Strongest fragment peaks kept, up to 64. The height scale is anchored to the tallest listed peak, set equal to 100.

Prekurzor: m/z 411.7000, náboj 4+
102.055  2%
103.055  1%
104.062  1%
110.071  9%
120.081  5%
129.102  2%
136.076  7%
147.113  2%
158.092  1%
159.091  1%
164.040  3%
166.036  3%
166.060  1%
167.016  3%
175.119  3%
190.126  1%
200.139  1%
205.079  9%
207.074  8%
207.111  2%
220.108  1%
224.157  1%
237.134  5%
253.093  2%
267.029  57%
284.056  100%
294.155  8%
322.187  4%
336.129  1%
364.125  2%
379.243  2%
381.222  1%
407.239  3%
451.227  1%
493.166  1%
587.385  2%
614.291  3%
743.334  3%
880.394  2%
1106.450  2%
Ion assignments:
mz,ion
102.055,immonium E
110.071,immonium H
120.081,immonium F
136.076,immonium Y
158.092,y1-NH3
175.119,y1
237.134,b2
294.155,b3
322.187,y2
379.243,a4
407.239,b4
451.227,y3
614.291,y4
743.334,y5
880.394,y6
1106.450,y8-H2O
Ranked matches:
#1 VHGLIEDHEYEFR: 99%
PTMs: none; Matched intensity: 22%; Bonds covered: 9 of 12; Organism: Danio rerio; Residues whose order the peaks leave open: V1-H2, I5-D7

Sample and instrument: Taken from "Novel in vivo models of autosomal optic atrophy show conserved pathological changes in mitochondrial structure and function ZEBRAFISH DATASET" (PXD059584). Derived from Danio rerio. Conditions of this sample: material: larval heads. The peptides result from digestion with trypsin. Instrument used: Q Exactive. The peak lists were processed by MaxQuant, which moves fragments of known charge to their 1+ m/z.